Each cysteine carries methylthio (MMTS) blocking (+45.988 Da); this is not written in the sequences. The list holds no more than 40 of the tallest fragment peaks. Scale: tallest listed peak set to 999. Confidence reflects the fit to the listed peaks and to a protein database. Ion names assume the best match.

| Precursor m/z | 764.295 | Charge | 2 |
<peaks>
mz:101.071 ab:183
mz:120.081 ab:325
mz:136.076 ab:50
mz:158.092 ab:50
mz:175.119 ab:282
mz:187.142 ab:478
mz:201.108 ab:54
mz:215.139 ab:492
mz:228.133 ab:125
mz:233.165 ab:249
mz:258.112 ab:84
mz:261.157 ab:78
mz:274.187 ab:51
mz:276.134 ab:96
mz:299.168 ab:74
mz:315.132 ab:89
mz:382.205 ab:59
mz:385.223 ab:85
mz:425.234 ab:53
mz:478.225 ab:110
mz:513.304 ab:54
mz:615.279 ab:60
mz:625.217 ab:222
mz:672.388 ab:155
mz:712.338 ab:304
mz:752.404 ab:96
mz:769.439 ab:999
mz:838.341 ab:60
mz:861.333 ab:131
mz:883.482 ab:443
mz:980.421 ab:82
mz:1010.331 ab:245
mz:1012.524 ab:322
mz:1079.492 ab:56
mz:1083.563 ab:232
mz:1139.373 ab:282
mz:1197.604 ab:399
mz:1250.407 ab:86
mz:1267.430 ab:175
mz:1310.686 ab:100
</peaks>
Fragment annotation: 175.12 [y1 +R], 478.23 [y4 +STD], 615.28 [y5 +H], 712.34 [y6 +P], 861.33 [y7 +C], 1010.33 [y8 +C], 1139.37 [y9 +E], 1267.43 [y10 +Q], 261.16 [b2 +LF], 158.09 [y1-NH3], 1250.41 [y10-NH3], 625.22 [y10-H2O++], 233.17 [a2], 101.07 [imm Q], 120.08 [imm F]
Likeliest peptide: LFQECCPHSTDR - 99%
Chemical formula: C61H94N18O20S4
Calculated mass: 1526.5775 Da
Matched intensity: 37%
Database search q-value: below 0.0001
Observed mass: 1526.575 Da
Order taken from the database: L1-F2, S9-D11
Probable second peptide in the scan: TLINAENPPMAVVR (2+, m/z 762.91): 215.14 [b2], 274.19 [y2], 513.30 [b5], 672.39 [y6], 769.44 [y7], 883.48 [y8], 1012.52 [y9], 1083.56 [y10], 1197.60 [y11], 1310.69 [y12]

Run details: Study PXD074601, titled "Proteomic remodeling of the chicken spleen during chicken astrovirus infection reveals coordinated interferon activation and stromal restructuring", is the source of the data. The sample was sourced from Gallus gallus. Conditions of this sample: strain: specific-pathogen-free White Leghorn; material: spleen; time: 4 days post-infection. Peptides were generated by digestion with trypsin. MS instrument: Q Exactive.